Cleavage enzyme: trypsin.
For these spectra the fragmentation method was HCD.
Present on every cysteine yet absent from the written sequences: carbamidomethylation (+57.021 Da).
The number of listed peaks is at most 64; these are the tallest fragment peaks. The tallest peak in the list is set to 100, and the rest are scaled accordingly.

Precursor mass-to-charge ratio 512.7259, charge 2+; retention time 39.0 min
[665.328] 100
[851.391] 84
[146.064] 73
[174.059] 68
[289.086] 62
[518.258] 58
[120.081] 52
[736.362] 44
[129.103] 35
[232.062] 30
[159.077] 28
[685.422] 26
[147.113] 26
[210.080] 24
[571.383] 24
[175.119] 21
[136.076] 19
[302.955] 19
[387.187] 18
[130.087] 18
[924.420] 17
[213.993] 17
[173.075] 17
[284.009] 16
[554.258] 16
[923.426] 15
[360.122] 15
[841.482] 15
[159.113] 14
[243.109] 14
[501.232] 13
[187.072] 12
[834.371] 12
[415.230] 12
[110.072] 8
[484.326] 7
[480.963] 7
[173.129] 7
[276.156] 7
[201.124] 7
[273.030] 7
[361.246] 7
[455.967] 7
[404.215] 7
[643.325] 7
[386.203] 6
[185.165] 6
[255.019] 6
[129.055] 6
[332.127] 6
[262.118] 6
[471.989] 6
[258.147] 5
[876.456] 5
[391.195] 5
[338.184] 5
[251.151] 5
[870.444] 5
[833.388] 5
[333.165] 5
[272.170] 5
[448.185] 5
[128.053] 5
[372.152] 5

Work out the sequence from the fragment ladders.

The precursor has m/z 512.7259 and charge 2+, which gives a neutral mass of 1023.437 Da.

y series, read from the C-terminus, starting from water plus a proton (19.018):
y1 147.113: +128.095 = K
y2 276.156: +129.043 = E
y3 404.215: +128.059 = Q
y4 518.258: +114.043 = N
y5 665.328: +147.070 = F
y6 736.362: +71.034 = A
y7 851.391: +115.029 = D
Subtracting the last y ion from MH+: 173.05 = M with the terminal +42.01

Reading from the N-terminal end, the b series starts at a proton (1.007):
b1 174.059: +173.052 = M with the terminal +42.01
b2 289.086: +115.027 = D
b3 360.122: +71.036 = A

The peptide in the match is (+42.01)-MDAFNQEK, at 1023.433 Da by calculation.

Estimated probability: 99%
Peak annotations: immonium F at 120.081 | y1-18 at 129.103 | y1-17 at 130.087 | a1 at 146.064 | y1 at 147.113 | int(DA-28) at 159.077 | b1 at 174.059 | int(DA) at 187.072 | int(NQ) at 243.109 | y2-18 at 258.147 | int(FN) at 262.118 | y2 at 276.156 | b2 at 289.086 | a3 at 332.127 | y5^2 at 333.165 | b3 at 360.122 | int(NQE) at 372.152 | y3-18 at 386.203 | y3-17 at 387.187 | y3 at 404.215 | int(DAFN) at 448.185 | y4-17 at 501.232 | y4 at 518.258 | y5 at 665.328 | y6 at 736.362 | y7-17 at 834.371 | y7 at 851.391